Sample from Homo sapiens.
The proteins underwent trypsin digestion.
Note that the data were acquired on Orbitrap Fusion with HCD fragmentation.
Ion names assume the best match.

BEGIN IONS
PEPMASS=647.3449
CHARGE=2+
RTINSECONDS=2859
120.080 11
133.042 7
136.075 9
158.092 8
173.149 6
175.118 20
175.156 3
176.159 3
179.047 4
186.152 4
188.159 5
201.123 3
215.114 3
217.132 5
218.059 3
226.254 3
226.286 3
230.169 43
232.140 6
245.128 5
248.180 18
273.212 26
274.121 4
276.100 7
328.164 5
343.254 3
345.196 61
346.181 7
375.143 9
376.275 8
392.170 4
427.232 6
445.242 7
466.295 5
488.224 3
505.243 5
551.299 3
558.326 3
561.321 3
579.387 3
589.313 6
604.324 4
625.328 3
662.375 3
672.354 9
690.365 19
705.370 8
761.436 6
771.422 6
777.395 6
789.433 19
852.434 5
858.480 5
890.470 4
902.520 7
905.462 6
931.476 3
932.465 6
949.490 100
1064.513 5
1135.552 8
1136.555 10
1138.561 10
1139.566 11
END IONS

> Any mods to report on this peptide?
Yes, report a TMT 6/10/11-plex tag on the N-terminus and carbamidomethylation on C7.

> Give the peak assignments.
- F immonium, 120.080
- C(cam) immonium, 133.042
- y(1)-NH3, 158.092
- y(1), 175.118
- internal TV, 201.123
- y(2)-NH3, 215.114
- internal PF-CO, 217.132
- internal C[+57.0215]G, 218.059
- tag ion, 230.169
- y(2), 232.140
- internal PF, 245.128
- internal IC[+57.0215], 274.121
- b(1), 345.196
- y(3)-NH3, 375.143
- y(3), 392.170
- internal PFTV, 445.242
- y(4)-NH3, 488.224
- internal PFTVI, 558.326
- a(3), 561.321
- b(3), 589.313
- y(5), 604.324
- b(4)-H2O, 672.354
- b(4), 690.365
- y(6), 705.370
- a(5), 761.436
- b(5)-H2O, 771.422
- b(5), 789.433
- y(7), 852.434
- b(6), 902.520
- y(8)-H2O, 931.476
- y(8)-NH3, 932.465
- y(8), 949.490

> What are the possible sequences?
{"[+229.1629]-DPFTVIC[+57.0215]GR": "99%"}